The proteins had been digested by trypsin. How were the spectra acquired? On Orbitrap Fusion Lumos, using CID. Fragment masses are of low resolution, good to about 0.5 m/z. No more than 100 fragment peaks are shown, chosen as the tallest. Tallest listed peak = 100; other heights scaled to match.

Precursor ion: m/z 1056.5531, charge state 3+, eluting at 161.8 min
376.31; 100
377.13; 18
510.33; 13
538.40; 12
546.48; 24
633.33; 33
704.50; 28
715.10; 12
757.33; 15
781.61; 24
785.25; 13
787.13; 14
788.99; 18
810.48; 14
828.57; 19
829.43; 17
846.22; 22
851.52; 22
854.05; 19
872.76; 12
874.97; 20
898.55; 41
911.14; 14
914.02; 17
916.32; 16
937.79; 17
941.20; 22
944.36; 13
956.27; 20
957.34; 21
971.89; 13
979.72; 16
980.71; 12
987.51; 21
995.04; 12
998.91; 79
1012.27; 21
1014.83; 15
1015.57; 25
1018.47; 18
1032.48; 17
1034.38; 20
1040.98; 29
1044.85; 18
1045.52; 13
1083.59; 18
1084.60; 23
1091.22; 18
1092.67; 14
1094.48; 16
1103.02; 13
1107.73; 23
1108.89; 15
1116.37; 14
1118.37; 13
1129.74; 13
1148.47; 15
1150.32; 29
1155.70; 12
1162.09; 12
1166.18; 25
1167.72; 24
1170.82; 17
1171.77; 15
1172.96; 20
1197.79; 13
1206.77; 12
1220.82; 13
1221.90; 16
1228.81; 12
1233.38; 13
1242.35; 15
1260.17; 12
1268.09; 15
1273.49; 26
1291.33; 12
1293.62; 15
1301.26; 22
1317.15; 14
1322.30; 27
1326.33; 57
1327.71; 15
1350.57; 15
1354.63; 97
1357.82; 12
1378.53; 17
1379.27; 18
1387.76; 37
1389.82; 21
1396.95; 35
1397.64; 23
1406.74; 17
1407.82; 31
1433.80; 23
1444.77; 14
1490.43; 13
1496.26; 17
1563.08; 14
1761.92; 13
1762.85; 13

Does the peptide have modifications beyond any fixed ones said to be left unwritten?
Yes, the peptide bears acetylation on the N-terminus, oxidation on M1 and a TMT 6/10/11-plex tag on K30.

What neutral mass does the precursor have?
M = (m/z − 1.00728) × 3 = 3166.637 Da.

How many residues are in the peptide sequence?
30 amino acid residues.

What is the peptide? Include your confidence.
[+42.0106]-M[+15.9949]LGTGPAAATTAATTSSNVSVLQQFASGLK[+229.1629]
Assignment confidence: secure
Not ruled out: none close

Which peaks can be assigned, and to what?
376.31: y1; 1354.63: y26(2+); 998.91: y17(2+); 1387.76: b29-H2O(2+); 1396.95: b29(2+); 633.33: y4; 704.50: y5; 1273.49: b14; 546.48: y3; 1107.73: y8; 851.52: y6; 1389.82: y11-NH3; 1034.38: y18(2+); 828.57: b9; 1083.59: b12-H2O; 377.13: y1 13C; 1170.82: y21(2+); 1406.74: y11; 979.72: y7; 1108.89: y8 13C; 757.33: b8; 810.48: b9-H2O or y13(2+); 1762.85: b19 13C; 1761.92: b19; 1220.82: y9; 980.71: y7 13C

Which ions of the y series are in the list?
y1, y3, y4, y5, y6, y7, y8, y9, y11, y17, y18, y21 and y26.

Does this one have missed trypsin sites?
Missed cleavages: none.

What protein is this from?
Serine/threonine-protein kinase mTOR (MTOR, P42345), residues 1 to 30.